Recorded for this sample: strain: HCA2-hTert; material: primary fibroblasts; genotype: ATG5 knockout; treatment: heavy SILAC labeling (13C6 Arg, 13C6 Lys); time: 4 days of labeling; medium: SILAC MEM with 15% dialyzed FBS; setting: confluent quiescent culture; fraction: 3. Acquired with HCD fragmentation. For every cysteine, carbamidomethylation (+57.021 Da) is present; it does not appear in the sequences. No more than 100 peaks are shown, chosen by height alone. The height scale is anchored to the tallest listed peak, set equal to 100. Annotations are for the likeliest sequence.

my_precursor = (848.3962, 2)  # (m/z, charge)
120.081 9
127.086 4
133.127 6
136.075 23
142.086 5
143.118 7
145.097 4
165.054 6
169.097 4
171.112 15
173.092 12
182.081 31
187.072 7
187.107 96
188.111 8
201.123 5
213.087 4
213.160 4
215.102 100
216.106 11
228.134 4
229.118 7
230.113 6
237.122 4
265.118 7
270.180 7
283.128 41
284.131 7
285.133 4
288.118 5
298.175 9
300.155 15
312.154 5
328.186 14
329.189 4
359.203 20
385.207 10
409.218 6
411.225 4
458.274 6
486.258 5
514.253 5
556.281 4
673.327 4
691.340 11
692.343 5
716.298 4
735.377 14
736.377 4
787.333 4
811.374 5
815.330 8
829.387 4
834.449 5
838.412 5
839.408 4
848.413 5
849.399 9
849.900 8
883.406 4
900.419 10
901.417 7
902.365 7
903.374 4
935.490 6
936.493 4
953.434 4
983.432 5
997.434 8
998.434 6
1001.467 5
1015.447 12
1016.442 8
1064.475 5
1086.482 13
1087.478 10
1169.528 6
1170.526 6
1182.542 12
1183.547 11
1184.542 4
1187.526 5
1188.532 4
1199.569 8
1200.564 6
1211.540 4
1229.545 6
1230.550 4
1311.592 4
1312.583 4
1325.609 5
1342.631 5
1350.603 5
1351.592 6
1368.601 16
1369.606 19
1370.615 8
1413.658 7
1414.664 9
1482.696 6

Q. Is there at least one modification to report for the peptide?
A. No, none to report.

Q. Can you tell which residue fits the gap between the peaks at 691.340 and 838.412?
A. Peak-to-peak difference 147.072; matches phenylalanine (F), residue mass 147.068.

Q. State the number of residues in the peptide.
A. Residue count: 15.

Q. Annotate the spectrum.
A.
immonium F 120.081
immonium Y 136.075
LG-CO internal 143.118
AT-CO internal 145.097
LG internal 171.112
AT internal 173.092
y1 182.081
GE internal 187.072
a2 187.107
a2 isotope 188.111
SL internal 201.123
VL internal 213.160
b2 215.102
b2 isotope 216.106
TQ internal 230.113
y2-H2O 265.118
VLG internal 270.180
y2 283.128
y2 isotope 284.131
FH internal 285.133
GET internal 288.118
LGE internal 300.155
b3 328.186
b3 isotope 329.189
b4 385.207
HSLA internal 409.218
a5 486.258
b5 514.253
y6-H2O 673.327
y6 691.340
y6 isotope 692.343
y7 838.412
y7 isotope 839.408
y8 953.434
y9-NH3 1064.475
y10 1182.542
y10 isotope 1183.547
y10 2nd isotope 1184.542
b11-H2O 1211.540
b11 1229.545
b11 isotope 1230.550
y11 1311.592
b12-NH3 1325.609
b12 1342.631
y12-H2O 1350.603
y12-NH3 1351.592
y12 1368.601
y12 isotope 1369.606
y12 2nd isotope 1370.615
b13 1413.658
b13 isotope 1414.664

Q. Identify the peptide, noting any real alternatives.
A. DVLGETQDFHSLATY
Assignment confidence: 99%

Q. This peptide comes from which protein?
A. Nuclear protein localization protein 4 homolog (NPLOC4, Q8TAT6), residues 477 to 491.